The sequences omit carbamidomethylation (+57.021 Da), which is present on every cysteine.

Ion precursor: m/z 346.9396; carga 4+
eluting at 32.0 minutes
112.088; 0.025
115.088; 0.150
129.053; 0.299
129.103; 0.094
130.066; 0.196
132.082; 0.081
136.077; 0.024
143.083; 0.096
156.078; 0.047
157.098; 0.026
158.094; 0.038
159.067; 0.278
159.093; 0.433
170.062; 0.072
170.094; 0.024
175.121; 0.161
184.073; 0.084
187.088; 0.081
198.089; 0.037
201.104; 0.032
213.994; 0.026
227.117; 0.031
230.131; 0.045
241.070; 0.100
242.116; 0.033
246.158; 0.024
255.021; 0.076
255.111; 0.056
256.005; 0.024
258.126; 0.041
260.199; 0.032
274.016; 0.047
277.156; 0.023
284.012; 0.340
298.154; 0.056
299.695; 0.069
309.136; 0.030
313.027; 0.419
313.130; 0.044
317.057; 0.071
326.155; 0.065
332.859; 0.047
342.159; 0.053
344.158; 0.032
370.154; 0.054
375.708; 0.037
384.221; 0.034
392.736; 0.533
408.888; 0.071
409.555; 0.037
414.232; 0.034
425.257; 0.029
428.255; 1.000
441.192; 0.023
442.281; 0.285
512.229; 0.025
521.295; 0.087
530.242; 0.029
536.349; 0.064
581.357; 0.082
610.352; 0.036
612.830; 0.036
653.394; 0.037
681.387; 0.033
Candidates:
1. AAGSGWAWRPVAR - 0.99
Modified residues: none | Calculated mass: 1383.7160 Da | Error: +9.6 ppm | Bond coverage: 8 of 12
Peaks accounted for:
mz,ion
112.088,immonium R-NH3
115.088,a2
143.083,b2
158.094,y1-NH3
159.093,immonium W
175.121,y1
230.131,internal WA-CO
246.158,y2
258.126,internal WA
299.695,y5^2
344.158,b5
384.221,y6-NH3^2
392.736,y6^2
425.257,y4-NH3
428.255,y7^2
442.281,y4
512.229,b6-H2O
521.295,y8^2
530.242,b6
581.357,y5-NH3
612.830,y11-H2O^2

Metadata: Sample organism: Homo sapiens. Protease: trypsin. Fragmentation technique: HCD.